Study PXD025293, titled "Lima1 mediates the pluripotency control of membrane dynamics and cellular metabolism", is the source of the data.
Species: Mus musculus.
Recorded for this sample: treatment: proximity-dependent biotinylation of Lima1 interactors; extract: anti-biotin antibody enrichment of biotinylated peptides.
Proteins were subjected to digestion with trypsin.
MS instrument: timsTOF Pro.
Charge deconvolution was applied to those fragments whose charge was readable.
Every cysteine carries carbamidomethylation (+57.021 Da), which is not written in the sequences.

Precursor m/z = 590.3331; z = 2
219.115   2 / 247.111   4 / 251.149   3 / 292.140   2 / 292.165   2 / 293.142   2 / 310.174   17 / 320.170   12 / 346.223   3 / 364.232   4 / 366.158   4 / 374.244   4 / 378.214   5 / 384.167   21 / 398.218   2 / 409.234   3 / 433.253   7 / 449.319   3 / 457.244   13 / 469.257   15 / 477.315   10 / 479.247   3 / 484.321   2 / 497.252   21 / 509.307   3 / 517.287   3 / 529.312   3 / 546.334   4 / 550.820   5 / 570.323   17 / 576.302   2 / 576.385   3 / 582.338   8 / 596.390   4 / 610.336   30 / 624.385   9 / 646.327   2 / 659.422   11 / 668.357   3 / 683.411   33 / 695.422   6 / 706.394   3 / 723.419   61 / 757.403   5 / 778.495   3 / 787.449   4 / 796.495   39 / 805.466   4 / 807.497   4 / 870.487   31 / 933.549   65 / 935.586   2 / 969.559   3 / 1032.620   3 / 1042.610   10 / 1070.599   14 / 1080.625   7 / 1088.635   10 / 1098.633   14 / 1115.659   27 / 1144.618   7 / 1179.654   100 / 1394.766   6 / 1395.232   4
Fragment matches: 310.174 -> y2 +YK, 457.244 -> y3 +F, 570.323 -> y4 +L, 683.411 -> y5 +L, 796.495 -> y6 +I, 933.549 -> y7 +H, 1032.620 -> y8 +V, 247.111 -> b2 +M[+15.9949]V, 384.167 -> b3 +H, 497.252 -> b4 +I, 610.336 -> b5 +L, 723.419 -> b6 +L, 870.487 -> b7 +F, 292.165 -> y2-H2O, 320.170 -> b3-CH4SO, 366.158 -> b3-H2O, 433.253 -> b4-CH4SO, 479.247 -> b4-H2O, 546.334 -> b5-CH4SO, 659.422 -> b6-CH4SO, 219.115 -> a2, 469.257 -> a4, 582.338 -> a5, 695.422 -> a6, 1179.654 -> prec, 251.149 -> internal HI, 364.232 -> internal HIL, 374.244 -> internal LLF, 477.315 -> internal HILL
Sequence: M[+15.9949]VHILLFYK
Reliability: 99%
Other candidates: n/a
Mass error: -0.5 ppm
Explained intensity: 75%
Bonds covered: 7 of 8
Protein: 26S proteasome non-ATPase regulatory subunit 10 (Psmd10, Q9Z2X2)
Taxon: Mus musculus
Precursor neutral mass: 1178.652 Da